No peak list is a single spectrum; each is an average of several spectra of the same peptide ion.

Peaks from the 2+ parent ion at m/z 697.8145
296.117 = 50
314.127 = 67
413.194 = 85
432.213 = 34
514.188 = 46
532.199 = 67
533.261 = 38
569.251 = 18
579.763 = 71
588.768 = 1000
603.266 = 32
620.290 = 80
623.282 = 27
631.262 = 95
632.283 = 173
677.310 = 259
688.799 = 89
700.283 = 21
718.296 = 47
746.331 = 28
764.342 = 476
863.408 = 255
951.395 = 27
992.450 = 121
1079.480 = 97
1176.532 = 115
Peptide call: MSPSEVSGSTEQR (99%)
Elemental formula: C54H91N17O24S | Bonds covered: 10 of 12
Peak identities: 432.21: y(3); 533.26: y(4); 620.29: y(5); 677.31: y(6); 764.34: y(7); 863.41: y(8); 992.45: y(9); 1079.48: y(10); 1176.53: y(11); 588.77: y(11) 2+; 632.28: y(12) 2+; 532.20: b(5); 631.26: b(6); 718.30: b(7); 603.27: y(5)-NH3; 746.33: y(7)-H2O; 579.76: y(11)-H2O 2+; 623.28: y(12)-H2O 2+; 514.19: b(5)-H2O; 700.28: b(7)-H2O; 688.80: parent-H2O 2+; 296.12: internal-PSE-H2O; 314.13: internal-PSE; 413.19: internal-PSEV

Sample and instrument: The sample material stems from Zea mays. Tandem mass spectra were obtained by CID.